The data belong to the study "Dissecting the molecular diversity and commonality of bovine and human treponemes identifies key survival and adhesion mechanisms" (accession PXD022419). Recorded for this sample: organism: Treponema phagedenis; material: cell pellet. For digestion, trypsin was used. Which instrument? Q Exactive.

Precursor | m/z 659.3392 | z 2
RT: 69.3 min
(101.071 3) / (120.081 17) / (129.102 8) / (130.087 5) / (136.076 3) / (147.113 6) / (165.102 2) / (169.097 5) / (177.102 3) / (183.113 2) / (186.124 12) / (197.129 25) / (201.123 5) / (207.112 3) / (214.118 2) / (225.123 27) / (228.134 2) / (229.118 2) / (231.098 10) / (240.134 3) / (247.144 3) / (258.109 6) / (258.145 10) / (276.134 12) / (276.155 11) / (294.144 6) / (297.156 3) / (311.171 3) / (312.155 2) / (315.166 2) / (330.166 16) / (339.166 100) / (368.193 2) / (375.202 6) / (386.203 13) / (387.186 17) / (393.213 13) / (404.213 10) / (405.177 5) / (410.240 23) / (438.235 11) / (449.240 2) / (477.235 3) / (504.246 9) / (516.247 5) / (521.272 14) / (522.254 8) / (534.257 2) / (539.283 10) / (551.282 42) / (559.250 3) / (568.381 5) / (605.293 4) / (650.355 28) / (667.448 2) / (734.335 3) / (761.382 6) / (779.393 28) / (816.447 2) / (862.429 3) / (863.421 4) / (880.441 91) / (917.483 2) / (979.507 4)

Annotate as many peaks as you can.
147.113,y1 +K
276.155,y2 +E
404.213,y3 +Q
551.282,y4 +F
650.355,y5 +V
779.393,y6 +E
880.441,y7 +T
979.507,y8 +V
225.123,b2 +[Gln->pyro-Glu]-QL
339.166,b3 +N
438.235,b4 +V
539.283,b5 +T
129.102,y1-18
130.087,y1-17
258.145,y2-18
386.203,y3-18
387.186,y3-17
534.257,y4-17
761.382,y6-18
862.429,y7-18
863.421,y7-17
207.112,b2-18
521.272,b5-18
522.254,b5-17
197.129,a2
311.171,a3
410.240,a4
183.113,int(VT-18)
186.124,int(NV-28)
201.123,int(VT)
214.118,int(NV)
228.134,int(LN)
229.118,int(EV)
231.098,int(TE)
247.144,int(VF)
258.109,int(QE)
276.134,int(FQ)
297.156,int(NVT-18)
312.155,int(VTE-18)
315.166,int(NVT)
330.166,int(VTE)
375.202,int(VFQ)
405.177,int(FQE)
477.235,int(TEVF)
504.246,int(EVFQ)
101.071,Q immonium
120.081,F immonium

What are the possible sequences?
[Gln->pyro-Glu]-QLNVTEVFQEK
Chance of being right: 99%

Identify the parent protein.
glycerophosphodiester phosphodiesterase (glpQ, A0AAE6IW36, Treponema phagedenis), residues 109 to 119.

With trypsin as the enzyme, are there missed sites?
There are none.

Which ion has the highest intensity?
Assignment for m/z 339.166: b3, i.e. the first 3 residues (QLN), charge 1+.

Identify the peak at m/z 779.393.
The identity of the m/z 779.393 peak is y6: the last 6 residues (EVFQEK), charge 1+.